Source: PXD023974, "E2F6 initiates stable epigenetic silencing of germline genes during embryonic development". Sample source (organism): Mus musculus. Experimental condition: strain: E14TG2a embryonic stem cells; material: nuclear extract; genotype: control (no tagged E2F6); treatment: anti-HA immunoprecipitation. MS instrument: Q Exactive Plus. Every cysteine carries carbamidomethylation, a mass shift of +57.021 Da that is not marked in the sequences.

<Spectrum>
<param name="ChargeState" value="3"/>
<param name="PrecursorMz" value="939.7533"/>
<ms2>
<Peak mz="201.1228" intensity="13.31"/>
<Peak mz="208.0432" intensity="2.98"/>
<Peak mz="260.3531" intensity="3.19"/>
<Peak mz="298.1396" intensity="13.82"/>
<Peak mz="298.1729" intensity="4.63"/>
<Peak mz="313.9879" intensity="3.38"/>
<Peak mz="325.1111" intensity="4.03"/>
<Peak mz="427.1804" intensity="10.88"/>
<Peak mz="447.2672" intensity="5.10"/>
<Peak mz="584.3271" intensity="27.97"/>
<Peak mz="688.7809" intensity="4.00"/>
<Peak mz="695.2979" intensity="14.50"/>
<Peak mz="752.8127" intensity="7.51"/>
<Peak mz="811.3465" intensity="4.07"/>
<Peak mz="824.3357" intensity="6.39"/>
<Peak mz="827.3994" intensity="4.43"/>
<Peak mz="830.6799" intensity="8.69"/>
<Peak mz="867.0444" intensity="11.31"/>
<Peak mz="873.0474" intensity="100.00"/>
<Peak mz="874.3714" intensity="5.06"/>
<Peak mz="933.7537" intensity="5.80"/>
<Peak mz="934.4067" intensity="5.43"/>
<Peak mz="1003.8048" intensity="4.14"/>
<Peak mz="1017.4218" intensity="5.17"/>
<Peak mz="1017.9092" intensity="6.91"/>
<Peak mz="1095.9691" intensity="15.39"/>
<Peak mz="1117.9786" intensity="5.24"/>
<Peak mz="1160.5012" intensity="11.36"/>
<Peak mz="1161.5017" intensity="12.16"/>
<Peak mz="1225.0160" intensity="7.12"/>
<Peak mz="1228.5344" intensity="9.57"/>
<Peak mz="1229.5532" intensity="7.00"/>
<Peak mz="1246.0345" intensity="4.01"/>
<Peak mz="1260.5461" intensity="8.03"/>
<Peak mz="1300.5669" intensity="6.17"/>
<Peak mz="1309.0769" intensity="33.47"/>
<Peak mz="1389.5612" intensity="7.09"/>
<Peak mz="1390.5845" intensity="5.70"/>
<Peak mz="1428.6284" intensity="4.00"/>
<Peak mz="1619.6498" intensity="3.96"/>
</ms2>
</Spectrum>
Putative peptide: SLPAEEGNSGKKDDGGGGSSCQDHSGRK
Probability correct: 99%
Modifications: only the fixed ones
From protein: G patch domain-containing protein 8 (Gpatch8, A2A6A1)
Position in protein: 753-780
Organism: Mus musculus
Measured neutral mass: 2816.238 Da
Peaks accounted for:
873.05 y26³⁺
1309.08 y26²⁺
584.33 y5
1095.97 y22²⁺
695.30 y14²⁺
298.14 internal PAE
201.12 b2
1161.50 y10
1160.50 y23²⁺
427.18 internal PAEE
1260.55 y25²⁺
752.81 y15²⁺
1225.02 y24²⁺
1389.56 y14
1300.57 y26-NH3²⁺
933.75 precursor-H2O³⁺
1390.58 y14 isotope
447.27 y4
874.37 y17²⁺
298.17 b3
827.40 y7
1428.63 b14
1619.65 y16